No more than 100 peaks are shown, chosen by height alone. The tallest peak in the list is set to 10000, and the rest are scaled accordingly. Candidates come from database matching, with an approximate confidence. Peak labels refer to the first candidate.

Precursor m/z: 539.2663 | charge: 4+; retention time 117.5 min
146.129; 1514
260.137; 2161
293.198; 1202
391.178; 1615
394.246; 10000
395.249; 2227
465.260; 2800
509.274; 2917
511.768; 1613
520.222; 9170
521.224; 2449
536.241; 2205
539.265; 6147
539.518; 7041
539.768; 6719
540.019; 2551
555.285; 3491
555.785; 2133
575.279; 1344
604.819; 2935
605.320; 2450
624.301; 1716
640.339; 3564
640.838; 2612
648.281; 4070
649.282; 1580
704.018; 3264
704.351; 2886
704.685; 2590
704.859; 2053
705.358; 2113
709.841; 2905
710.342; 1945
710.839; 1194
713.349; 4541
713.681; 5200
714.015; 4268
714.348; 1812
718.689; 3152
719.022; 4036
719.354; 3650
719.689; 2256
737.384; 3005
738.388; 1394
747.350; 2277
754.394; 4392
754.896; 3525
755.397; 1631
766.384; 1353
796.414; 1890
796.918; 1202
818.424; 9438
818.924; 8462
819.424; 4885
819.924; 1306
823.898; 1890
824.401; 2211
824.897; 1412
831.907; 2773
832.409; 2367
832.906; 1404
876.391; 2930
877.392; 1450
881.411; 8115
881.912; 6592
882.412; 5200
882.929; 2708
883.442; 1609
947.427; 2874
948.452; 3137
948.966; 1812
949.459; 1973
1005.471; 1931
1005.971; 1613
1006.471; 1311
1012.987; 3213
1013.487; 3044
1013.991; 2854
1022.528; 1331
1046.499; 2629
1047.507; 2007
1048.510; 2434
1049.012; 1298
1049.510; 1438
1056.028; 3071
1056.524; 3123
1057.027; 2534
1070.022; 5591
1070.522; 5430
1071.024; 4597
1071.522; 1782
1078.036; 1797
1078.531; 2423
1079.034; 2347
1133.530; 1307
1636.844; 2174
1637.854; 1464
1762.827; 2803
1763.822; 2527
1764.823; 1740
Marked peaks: 536.241 = y(4) | 260.137 = z(2) | 391.178 = z(3) | 520.222 = z(4) | 648.281 = z(5) | 747.350 = z(6) | 876.391 = z(7) | 947.427 = z(8) | 1046.499 = z(9) | 1133.530 = z(10) | 766.384 = z(13)^2 | 823.898 = z(14)^2 | 881.411 = z(15)^2 | 1005.471 = z(17)^2 | 146.129 = c(1) | 293.198 = c(2) | 394.246 = c(3) | 509.274 = c(4) | 624.301 = c(5) | 737.384 = c(6) | 1022.528 = c(8) | 511.768 = c(8)^2 | 555.285 = c(9)^2 | 604.819 = c(10)^2 | 640.339 = c(11)^2 | 754.394 = c(13)^2 | 818.424 = c(14)^2 | 1012.987 = c(17)^2 | 1047.507 = z(9)+H | 1762.827 = z(15)+H | 539.265 = parent^4 | 718.689 = parent^3 | 395.249 = c(3)+i | 521.224 = z(4)+i | 539.518 = parent^4+i | 539.768 = parent^4+2i | 540.019 = parent^4+3i | 555.785 = c(9)^2+i | 605.320 = c(10)^2+i | 640.838 = c(11)^2+i | 649.282 = z(5)+i | 719.022 = parent^3+i | 719.354 = parent^3+2i | 719.689 = parent^3+3i | 738.388 = c(6)+i | 754.896 = c(13)^2+i | 755.397 = c(13)^2+2i | 818.924 = c(14)^2+i | 819.424 = c(14)^2+2i | 819.924 = c(14)^2+3i | 824.401 = z(14)^2+i | 824.897 = z(14)^2+2i | 877.392 = z(7)+i | 881.912 = z(15)^2+i | 882.412 = z(15)^2+2i | 1005.971 = z(17)^2+i | 1006.471 = z(17)^2+2i | 1013.487 = c(17)^2+i | 1013.991 = c(17)^2+2i | 1048.510 = z(9)+H+i | 1049.510 = z(9)+H+2i | 1763.822 = z(15)+H+i | 1764.823 = z(15)+H+2i
Candidate: KFTDDLRESVAEVQEMEK
How sure: 0.99
Elemental formula: C91H148N24O34S
Calculated mass: 2153.0310 Da
Bond coverage: 16 of 17
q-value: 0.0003
Species: Mus musculus
Measured neutral mass: 2153.036 Da
Residues the ladder does not order: R7-E8

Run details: Sample source (organism): Mus musculus. The peptides result from digestion with trypsin. Recorded with ETD fragmentation (instrument: LTQ Orbitrap Elite).